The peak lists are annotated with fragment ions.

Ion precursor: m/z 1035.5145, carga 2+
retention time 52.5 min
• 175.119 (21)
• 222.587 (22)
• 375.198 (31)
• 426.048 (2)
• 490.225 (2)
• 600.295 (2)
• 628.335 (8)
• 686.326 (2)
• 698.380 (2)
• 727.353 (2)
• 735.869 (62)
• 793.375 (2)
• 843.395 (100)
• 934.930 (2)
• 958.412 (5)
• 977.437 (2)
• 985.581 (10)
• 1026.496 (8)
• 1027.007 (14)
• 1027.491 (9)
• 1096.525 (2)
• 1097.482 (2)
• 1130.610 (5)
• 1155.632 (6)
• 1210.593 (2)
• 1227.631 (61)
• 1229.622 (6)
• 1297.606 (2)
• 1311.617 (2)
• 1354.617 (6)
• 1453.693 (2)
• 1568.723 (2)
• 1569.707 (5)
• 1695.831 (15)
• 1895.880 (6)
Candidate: unidentified
Measured neutral mass: 2069.014 Da

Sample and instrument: The sample was sourced from Cajanus cajan. Recorded for this sample: material: leaf. Protein cleavage by trypsin. Data acquired on Q Exactive HF.